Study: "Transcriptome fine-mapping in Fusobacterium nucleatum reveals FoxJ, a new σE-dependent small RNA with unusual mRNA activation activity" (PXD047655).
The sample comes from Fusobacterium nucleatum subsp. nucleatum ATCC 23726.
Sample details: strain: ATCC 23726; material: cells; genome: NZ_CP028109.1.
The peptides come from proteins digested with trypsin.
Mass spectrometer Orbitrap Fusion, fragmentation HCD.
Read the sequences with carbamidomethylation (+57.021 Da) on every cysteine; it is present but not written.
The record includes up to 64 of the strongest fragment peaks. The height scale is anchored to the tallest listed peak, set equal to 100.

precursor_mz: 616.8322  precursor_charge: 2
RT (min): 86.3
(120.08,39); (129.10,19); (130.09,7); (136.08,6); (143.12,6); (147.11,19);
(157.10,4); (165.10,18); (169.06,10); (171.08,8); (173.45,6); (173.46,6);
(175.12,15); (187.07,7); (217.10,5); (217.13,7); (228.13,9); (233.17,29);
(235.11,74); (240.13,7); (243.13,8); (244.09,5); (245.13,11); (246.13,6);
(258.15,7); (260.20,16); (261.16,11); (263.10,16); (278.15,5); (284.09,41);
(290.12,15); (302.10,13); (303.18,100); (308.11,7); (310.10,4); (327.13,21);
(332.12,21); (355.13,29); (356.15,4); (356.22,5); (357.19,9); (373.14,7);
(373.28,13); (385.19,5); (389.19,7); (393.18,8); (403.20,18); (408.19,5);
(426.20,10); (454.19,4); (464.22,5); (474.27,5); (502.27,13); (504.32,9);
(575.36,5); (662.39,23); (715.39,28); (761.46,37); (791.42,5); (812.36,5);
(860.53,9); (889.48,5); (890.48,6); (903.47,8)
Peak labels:
147.11	y1
260.20	y2
373.28	y3
504.32	y4
575.36	y5
662.39	y6
761.46	y7
860.53	y8
187.07	b2
302.10	b3
373.14	b4
129.10	y1-H2O
130.09	y1-NH3
169.06	b2-H2O
284.09	b3-H2O
355.13	b4-H2O
454.19	b5-H2O
240.13	int. VSA-H2O
244.09	int. GDA
258.15	int. VSA
290.12	int. SAM
389.19	int. VSAM
403.20	int. SAML
Putative peptide: EGDAVVSAMLIK
Certainty: 99%
Modified residues: none; Monoisotopic mass: 1231.6482 Da; Precursor error: +1.3 ppm; Cleavages seen: 10 of 11; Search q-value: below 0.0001; Measured neutral mass: 1231.650 Da